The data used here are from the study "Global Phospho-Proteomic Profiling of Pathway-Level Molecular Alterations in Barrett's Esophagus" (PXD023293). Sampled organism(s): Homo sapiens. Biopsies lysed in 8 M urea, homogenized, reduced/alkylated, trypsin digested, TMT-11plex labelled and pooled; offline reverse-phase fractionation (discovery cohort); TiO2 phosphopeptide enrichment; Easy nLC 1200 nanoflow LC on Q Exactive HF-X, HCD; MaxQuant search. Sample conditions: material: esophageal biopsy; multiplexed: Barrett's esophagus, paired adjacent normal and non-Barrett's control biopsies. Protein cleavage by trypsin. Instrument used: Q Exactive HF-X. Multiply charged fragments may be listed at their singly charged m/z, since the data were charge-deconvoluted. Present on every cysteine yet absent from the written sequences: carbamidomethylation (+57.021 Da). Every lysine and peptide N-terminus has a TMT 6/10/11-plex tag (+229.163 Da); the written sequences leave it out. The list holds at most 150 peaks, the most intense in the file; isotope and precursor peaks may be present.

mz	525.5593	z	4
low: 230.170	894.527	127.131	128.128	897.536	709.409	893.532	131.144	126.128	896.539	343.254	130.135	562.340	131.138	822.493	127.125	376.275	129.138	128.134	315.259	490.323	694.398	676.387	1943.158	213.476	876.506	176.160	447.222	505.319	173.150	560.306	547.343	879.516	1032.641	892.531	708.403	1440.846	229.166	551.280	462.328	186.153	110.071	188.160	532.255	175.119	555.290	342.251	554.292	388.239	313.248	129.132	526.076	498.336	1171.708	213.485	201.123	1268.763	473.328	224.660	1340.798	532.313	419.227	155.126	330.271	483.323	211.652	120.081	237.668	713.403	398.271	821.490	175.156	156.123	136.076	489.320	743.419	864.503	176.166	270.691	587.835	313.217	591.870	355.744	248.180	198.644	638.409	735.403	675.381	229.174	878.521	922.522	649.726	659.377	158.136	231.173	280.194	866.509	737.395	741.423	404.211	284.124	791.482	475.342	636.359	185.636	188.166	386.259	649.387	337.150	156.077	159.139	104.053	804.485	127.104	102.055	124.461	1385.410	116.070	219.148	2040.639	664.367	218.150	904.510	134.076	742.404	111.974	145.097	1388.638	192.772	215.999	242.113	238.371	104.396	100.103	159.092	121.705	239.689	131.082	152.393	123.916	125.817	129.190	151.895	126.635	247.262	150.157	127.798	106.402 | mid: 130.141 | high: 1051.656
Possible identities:
1. GCLVTASADKYVK, probability 60%
2. IFGVNTRQNLDHVK, probability 15%
The evidence is split between these peptides.
Measured neutral mass: 2098.208 Da
Peak annotations for the leading candidate: 126.13 [reporter]; 127.13 [reporter]; 127.13 [reporter]; 128.13 [reporter]; 128.13 [reporter]; 129.13 [reporter]; 129.14 [reporter]; 130.14 [reporter]; 130.14 [reporter]; 131.14 [reporter]; 131.14 [reporter]; 136.08 [imm Y]; 230.17 [tag ion]; 231.17 [tag ion M+1]; 376.28 [y1]; 419.23 [a2]; 447.22 [b2]; 475.34 [y2]; 498.34 [y4++]; 532.31 [a3]; 547.34 [y5-NH3++]; 560.31 [b3]; 638.41 [y3]; 659.38 [b4]; 742.40 [b5-H2O]; 1268.76 [y7]; 1440.85 [y9]